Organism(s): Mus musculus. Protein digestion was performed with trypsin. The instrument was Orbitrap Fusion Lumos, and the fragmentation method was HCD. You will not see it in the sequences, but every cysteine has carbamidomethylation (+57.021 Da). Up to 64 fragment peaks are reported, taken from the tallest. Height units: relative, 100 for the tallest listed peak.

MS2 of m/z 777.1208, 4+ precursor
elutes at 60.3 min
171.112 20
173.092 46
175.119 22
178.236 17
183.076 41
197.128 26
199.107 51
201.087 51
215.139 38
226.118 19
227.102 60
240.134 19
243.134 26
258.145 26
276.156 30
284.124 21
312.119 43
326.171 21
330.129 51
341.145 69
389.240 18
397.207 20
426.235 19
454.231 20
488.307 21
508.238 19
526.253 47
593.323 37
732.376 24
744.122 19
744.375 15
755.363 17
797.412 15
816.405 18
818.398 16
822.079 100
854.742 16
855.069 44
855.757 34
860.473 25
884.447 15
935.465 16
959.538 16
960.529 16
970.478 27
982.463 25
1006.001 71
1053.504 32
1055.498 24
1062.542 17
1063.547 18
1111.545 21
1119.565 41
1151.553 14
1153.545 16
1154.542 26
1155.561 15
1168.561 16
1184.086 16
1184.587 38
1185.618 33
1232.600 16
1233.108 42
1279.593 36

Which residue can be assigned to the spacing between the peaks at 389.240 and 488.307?
The step is 99.067; valine (V) has residue mass 99.068 and matches it.

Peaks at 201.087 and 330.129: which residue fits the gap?
Peak-to-peak difference 129.042; matches glutamate (E), residue mass 129.043.

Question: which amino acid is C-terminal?
That is lysine (K).

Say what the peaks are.
276.156	y2 +EK
389.240	y3 +I
488.307	y4 +V
732.376	y6 +ED
860.473	y7 +K
959.538	y8 +V
1185.618	y10 +PE
593.323	y10++
1111.545	y19++
1168.561	y20++ +N
854.742	y22+++ +PE
201.087	b2 +EA
330.129	b3 +E
258.145	y2-H2O
970.478	y17-H3PO4++
1006.001	y18-H3PO4++
1062.542	y19-H3PO4++
1119.565	y20-H3PO4++
1184.086	y21-H3PO4++
1232.600	y22-H3PO4++
183.076	b2-H2O
312.119	b3-H2O
526.253	b5-H2O
173.092	a2
171.112	int(TP-CO)
197.128	int(LT-H2O)
199.107	int(TP)
215.139	int(LT)
227.102	int(PE)
243.134	int(EL)
326.171	int(PEV)
341.145	int(PEN)
454.231	int(PENI)
855.069	y22+++ 13C
1184.587	y21-H3PO4++ 13C
1233.108	y22-H3PO4++ 13C

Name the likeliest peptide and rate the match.
EAELTPENIAAAREES(ph)EPEVKEDVIEK
Reliability: 0.99
Next best: -

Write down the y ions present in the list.
y2, y3, y4, y6, y7, y8, y10, y19, y20 and y22.